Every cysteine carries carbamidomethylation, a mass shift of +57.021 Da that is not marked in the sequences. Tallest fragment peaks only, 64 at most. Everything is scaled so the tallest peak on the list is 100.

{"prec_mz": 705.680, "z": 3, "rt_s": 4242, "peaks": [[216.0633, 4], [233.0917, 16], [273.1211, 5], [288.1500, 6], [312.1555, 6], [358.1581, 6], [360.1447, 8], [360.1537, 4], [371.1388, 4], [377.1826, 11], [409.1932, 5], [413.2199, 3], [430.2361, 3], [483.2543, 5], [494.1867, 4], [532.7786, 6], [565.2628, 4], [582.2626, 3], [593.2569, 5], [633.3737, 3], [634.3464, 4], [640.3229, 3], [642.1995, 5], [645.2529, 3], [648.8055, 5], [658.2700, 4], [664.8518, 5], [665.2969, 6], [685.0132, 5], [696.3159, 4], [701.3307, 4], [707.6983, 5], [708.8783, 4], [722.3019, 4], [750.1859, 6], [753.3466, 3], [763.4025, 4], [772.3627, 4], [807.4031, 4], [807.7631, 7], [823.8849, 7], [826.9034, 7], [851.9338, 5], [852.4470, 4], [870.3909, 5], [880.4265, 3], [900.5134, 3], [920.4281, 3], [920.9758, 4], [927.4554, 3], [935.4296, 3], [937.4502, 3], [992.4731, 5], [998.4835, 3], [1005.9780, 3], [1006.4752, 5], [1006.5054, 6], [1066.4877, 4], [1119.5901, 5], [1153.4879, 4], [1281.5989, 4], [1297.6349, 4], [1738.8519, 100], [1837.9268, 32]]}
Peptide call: NYVSEILTDDYRLEQEK - strong, 90%
Mods: none | Chemical formula: C92H143N23O34 | Intensity explained: 41% | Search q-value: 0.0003 | Source protein: DNA-binding transcriptional regulator, AcrR family (SAMN05444388_10345, A0A1M5KEN5) | Organism: Flavobacterium johnsoniae | Neutral mass: 2114.018 Da | Order taken from the database: N1-Y2, S4-E5, T8-D10, Y11-Q15, E16-K17
Ions assigned: 360.1537 b_3-NH3 | 377.1826 b_3 | 483.2543 y_7++ | 565.2628 a_5 | 593.2569 b_5 | 648.8055 y_10++ | 920.4281 b_15++ | 992.4731 y_16-NH3++ | 1738.8519 y_14 | 1837.9268 y_15

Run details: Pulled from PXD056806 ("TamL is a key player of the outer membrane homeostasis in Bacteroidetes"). organism=Flavobacterium johnsoniae. Conditions of this sample: medium: CYE medium. The proteins had been digested by trypsin. Instrument for these spectra: timsTOF Pro.